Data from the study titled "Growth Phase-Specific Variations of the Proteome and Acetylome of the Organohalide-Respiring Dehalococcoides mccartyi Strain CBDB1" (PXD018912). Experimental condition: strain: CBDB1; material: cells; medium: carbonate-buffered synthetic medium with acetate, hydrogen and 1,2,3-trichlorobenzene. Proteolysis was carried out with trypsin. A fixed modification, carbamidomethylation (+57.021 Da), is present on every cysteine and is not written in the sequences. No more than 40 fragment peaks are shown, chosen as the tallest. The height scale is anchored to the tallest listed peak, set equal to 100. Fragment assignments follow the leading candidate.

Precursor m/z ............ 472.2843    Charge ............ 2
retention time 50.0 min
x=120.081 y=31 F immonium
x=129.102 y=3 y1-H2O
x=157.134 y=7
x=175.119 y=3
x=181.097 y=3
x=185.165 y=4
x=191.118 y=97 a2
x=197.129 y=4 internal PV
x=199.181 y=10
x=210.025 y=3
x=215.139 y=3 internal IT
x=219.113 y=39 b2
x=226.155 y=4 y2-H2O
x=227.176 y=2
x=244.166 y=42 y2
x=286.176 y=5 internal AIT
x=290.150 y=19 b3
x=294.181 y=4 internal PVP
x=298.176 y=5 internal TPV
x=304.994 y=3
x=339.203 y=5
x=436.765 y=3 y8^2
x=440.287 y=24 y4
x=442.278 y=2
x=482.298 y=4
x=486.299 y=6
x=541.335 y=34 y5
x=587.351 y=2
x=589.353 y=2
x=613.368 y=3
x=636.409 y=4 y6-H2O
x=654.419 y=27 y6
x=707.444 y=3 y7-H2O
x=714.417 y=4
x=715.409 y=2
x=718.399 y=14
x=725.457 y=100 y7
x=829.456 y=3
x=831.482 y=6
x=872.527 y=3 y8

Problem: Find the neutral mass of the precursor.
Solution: By the relation M = (m/z − 1.00728) × 2, M is 942.554 Da.

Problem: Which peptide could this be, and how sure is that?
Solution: {"AFAITPVPK": "99%"}

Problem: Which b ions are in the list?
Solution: b2 and b3.

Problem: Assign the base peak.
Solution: At m/z 725.457: y7, corresponding to the last 7 residues (AITPVPK), charge 1+.

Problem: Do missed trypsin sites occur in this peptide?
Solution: None were missed.

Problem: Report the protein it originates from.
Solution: Bifunctional protein FolD (folD, Q3ZX43), residues 262 to 270.